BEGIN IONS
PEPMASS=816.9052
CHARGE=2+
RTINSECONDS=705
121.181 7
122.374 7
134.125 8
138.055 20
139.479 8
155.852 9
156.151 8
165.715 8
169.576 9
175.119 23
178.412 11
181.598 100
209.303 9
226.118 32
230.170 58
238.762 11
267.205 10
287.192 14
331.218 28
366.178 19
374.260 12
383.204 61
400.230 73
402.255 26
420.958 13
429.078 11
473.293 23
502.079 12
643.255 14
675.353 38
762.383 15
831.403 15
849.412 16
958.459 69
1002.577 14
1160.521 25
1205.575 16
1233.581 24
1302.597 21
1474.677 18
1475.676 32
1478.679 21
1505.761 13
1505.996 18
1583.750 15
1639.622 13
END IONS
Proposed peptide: (tmt)-TAASDSSPTGEPQR
Est. probability: 99%
Modified residues: a TMT 6/10/11-plex tag on the N-terminus
Molecular formula: C63[13C]4H110N19[15N]O27
Explained intensity: 54%
Backbone bonds with an ion: 8 of 13
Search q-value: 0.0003
Species: Rattus norvegicus
Precursor neutral mass: 1631.796 Da
Stretches of unproven order: S4-D5, P8-E11, P12-Q13
Peak assignments:
175.119,y1
226.118,PQ internal
230.170,tag ion
331.218,b1
374.260,a2
383.204,y3-NH3
400.230,y3
402.255,b2
473.293,b3
675.353,b5
762.383,b6
831.403,b7-H2O
849.412,b7
958.459,y9
1160.521,y11
1233.581,b11
1302.597,y13

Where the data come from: Sample species: Rattus norvegicus. Recorded for this sample: material: whole brain. Enzyme used for proteolysis: trypsin. Recorded with HCD fragmentation (instrument: Orbitrap Fusion).